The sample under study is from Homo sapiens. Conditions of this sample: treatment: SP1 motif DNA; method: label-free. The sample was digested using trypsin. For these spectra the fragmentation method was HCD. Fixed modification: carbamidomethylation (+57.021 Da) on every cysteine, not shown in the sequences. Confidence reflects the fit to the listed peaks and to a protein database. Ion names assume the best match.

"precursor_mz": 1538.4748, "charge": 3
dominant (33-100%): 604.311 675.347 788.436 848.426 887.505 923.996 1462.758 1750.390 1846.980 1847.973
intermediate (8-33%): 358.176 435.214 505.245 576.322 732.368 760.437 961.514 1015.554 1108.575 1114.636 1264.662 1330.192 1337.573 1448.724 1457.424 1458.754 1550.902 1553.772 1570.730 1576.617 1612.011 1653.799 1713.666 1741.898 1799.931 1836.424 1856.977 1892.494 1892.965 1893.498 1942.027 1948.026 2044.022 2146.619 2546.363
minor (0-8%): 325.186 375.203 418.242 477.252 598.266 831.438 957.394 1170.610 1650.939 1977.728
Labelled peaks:
418.24 → y3
604.31 → y5
848.43 → y7
961.51 → y8
1108.58 → y9
1846.98 → y16
924.00 → y16^2+
1948.03 → y17
1750.39 → y30^2+
1799.93 → y31^2+
1462.76 → y38^3+
325.19 → b3
732.37 → b6
831.44 → b7
1015.55 → b9
1114.64 → b10
1741.90 → y30-17^2+
1847.97 → y32-17^2+
358.18 → internal PPY
505.25 → internal PPYF
675.35 → internal PPYFVA
Leading candidate: NIPPYFVALVPQEEELDDQKIQVTPPGFQLVFLPFADDKR (confidence 0.90)
Precursor mass error: +2.9 ppm
Source protein: X-ray repair cross-complementing protein 6 (XRCC6, P12956)
Protein positions: 405-444